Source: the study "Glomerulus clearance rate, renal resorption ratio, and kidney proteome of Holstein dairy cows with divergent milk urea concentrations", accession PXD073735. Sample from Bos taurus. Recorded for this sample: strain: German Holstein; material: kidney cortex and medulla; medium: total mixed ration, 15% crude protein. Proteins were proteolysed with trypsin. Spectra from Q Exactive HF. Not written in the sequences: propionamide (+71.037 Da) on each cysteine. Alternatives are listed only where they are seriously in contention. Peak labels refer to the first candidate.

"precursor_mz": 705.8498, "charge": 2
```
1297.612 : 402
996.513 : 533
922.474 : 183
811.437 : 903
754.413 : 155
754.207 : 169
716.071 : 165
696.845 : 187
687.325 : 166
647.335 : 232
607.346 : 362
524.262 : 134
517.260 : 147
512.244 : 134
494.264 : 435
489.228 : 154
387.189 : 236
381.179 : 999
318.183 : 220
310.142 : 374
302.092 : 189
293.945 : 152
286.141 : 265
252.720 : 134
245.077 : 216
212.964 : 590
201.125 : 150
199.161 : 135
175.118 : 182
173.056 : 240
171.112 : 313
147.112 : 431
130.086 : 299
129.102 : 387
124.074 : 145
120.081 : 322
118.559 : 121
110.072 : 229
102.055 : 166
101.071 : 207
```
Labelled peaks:
imm Q 101.071
imm E 102.055
imm F 120.081
y1-H2O 129.102
y1-NH3 130.086
y1 147.112
b2 171.112
internal GD 173.056
internal DE 245.077
b3 286.141
y2 310.142
internal GFL 318.183
y3 381.179
y4 494.264
y5 607.346
prec-H2O 2+ 696.845
y6 754.413
y7 811.437
y8-NH3 922.474
y9 996.513
y12 1297.612
Shortlist: {"IGDEGQGFLIAM[Dioxidation]K": "probable, 90%"}
Chemical formula: C61H99N15O21S
Theoretical neutral mass: 1409.6861 Da
Error: -0.7 ppm
Matched intensity: 68%
Bonds covered: 11 of 12
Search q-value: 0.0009
Species: Bos taurus